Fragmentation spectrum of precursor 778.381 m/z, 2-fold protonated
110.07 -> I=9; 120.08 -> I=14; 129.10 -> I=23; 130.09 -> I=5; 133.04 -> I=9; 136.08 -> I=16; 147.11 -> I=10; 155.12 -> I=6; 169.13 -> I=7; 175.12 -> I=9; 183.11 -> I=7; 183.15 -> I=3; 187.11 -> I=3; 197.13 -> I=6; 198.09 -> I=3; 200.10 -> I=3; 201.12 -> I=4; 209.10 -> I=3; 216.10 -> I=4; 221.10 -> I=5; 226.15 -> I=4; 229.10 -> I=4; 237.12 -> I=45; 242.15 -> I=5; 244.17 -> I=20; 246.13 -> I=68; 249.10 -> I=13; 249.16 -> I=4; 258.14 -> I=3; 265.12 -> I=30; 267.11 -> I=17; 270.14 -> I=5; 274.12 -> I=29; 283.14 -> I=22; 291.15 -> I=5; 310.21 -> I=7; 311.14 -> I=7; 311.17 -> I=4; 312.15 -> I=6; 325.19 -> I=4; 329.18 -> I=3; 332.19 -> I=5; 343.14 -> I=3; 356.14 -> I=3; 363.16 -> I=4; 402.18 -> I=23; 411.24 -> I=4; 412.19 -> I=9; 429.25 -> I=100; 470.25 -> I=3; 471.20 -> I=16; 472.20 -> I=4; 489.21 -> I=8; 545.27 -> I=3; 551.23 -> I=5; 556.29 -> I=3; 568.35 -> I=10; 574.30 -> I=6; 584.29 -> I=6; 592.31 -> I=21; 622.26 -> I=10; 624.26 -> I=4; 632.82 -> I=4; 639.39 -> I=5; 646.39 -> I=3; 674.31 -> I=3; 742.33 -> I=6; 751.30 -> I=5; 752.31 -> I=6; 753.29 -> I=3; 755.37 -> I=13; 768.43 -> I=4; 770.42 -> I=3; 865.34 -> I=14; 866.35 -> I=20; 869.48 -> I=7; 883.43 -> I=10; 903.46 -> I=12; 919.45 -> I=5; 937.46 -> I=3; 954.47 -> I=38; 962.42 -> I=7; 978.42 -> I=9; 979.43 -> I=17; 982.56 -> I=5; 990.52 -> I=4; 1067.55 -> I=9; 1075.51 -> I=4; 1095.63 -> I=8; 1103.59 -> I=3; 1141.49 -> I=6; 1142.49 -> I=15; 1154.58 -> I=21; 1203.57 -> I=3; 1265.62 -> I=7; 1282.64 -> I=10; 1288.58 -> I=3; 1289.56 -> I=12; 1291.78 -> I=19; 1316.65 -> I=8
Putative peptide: C(cam)LQSIAQYYPGQK, firm, 99%
Modifications: carbamidomethylation on C1 | Share of listed intensity explained: 50% | Backbone bonds with an ion: 10 of 12 | Taxon: Nasonia vitripennis | Precursor neutral mass: 1554.747 Da
Peaks accounted for: 129.10 y1-H2O; 130.09 y1-NH3; 133.04 a1; 136.08 imm. Y; 147.11 y1; 183.11 internal SI-H2O; 198.09 internal QS-H2O; 200.10 internal AQ; 201.12 internal SI; 216.10 internal QS; 242.15 internal LQ; 246.13 a2; 258.14 y2-NH3; 274.12 b2; 283.14 internal PGQ; 311.17 internal LQS-H2O; 329.18 internal LQS; 332.19 y3; 363.16 internal AQY; 402.18 b3; 411.24 y4-H2O; 429.25 y4; 471.20 b4-H2O; 489.21 b4; 584.29 b5-H2O; 592.31 y5; 632.82 y11-H2O^2+; 755.37 y6; 883.43 y7; 954.47 y8; 1067.55 y9; 1154.58 y10; 1265.62 y11-NH3; 1282.64 y11
Probable co-eluting peptide: TYFYLNEASC(cam)ER/2 at m/z 776.84, with 175.12 y1; 265.12 b2; 412.19 b3; 551.23 y4; 622.26 y5; 751.30 y6; 865.34 y7; 1141.49 y9

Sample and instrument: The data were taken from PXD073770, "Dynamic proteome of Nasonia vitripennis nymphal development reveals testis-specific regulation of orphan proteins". The sample originates from Nasonia vitripennis. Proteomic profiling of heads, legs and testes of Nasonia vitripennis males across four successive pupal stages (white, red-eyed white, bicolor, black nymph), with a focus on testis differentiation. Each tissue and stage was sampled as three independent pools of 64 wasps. The digestion used trypsin. Data acquired on Q Exactive HF.